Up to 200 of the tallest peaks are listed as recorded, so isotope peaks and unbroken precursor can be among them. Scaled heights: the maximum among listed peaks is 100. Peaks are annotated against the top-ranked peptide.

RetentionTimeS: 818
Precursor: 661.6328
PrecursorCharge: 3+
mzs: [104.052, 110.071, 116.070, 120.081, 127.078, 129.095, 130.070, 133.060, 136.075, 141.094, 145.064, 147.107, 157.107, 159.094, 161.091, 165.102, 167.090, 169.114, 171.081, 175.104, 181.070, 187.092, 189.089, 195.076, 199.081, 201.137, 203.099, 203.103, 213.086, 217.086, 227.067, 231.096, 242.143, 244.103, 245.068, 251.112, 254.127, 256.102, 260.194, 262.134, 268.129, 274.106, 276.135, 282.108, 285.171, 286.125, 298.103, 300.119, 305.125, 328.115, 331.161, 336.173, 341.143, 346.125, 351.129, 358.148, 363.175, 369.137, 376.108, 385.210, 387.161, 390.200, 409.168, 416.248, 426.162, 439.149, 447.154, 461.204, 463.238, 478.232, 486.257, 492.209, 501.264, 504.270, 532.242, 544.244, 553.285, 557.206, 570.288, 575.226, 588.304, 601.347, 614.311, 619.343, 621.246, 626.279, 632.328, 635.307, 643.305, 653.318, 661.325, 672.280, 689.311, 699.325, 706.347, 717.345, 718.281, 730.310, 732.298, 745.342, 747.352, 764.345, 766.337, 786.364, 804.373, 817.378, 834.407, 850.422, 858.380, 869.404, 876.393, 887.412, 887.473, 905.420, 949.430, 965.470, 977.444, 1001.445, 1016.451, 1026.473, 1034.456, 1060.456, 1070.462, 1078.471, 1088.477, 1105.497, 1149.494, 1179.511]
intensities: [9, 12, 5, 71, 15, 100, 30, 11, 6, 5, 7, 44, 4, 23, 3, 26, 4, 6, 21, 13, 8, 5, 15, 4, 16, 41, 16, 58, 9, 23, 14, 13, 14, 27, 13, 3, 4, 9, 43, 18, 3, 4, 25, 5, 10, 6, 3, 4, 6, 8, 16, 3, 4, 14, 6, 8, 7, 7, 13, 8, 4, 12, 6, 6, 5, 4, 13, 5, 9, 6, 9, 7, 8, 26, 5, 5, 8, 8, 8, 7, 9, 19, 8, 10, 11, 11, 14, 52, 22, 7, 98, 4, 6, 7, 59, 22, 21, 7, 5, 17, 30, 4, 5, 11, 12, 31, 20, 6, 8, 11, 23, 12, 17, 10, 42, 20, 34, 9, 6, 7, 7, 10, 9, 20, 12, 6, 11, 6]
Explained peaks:
104.052	Imm-M
260.194	y2+
274.106	internal-GSE
328.115	internal-TED-H2O
331.161	b3+
346.125	internal-TED
447.154	internal-AMED
486.257	y4-H2O+
501.264	b5+
504.270	y4+
570.288	b6-H2O+
588.304	b6+
635.307	y5+
689.311	y6-NH3+
699.325	b7-H2O+
706.347	y6+
717.345	b7+
786.364	b8-H2O+
804.373	b8+
817.378	y7-NH3+
834.407	y7+
887.412	b9-H2O+
905.420	b9+
949.430	y8+
1016.451	b10-H2O+
1034.456	b10+
1060.456	y9-H2O+
1078.471	y9+
1149.494	b11+
1179.511	y10+
Peptide: SKDIGSESTEDQAMEDIK
Est. probability: 0.99
Mods: none; Calculated monoisotopic mass: 1981.8786 Da; Explained intensity: 27%; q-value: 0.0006; Observed mass: 1981.877 Da; Cleavage: one end was not made by the enzyme; Order not shown by the fragments: S1-D3, I4-G5, E15-D16, I17-K18

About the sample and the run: Digestion protease: trypsin.